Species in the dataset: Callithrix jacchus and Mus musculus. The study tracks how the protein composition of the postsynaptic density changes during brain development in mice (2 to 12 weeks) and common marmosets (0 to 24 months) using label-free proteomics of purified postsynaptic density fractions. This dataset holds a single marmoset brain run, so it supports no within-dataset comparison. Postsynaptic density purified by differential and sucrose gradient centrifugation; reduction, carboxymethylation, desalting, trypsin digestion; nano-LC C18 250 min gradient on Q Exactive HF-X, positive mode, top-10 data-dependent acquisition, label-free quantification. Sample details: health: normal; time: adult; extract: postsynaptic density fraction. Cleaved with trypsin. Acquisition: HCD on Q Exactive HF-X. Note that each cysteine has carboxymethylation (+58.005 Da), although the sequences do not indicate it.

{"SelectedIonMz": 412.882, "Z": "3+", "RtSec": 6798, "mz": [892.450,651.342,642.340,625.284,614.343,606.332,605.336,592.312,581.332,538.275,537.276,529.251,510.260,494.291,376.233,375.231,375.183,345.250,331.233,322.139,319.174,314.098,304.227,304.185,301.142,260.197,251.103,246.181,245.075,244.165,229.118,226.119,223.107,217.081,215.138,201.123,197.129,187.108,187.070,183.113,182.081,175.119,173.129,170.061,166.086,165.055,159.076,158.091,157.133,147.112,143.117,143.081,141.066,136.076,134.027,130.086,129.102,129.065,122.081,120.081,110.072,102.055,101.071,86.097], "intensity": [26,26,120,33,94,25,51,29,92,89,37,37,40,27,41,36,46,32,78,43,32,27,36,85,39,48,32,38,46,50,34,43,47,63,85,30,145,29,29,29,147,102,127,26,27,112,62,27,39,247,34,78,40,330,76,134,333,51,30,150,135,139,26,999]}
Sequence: KVVGCSCVVVK
Confidence in the match: fairly high, 90%
Next best: none
Modified residues: only the fixed ones | Chemical formula: C52H93N13O17S2 | Matched intensity: 18% | Bond coverage: 4 of 10 | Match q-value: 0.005 | Neutral mass: 1235.624 Da
Matched peaks: 147.112: y(1) | 246.181: y(2) | 345.250: y(3) | 173.129: y(3)^2 | 605.336: y(5) | 129.102: y(1)-H2O | 130.086: y(1)-NH3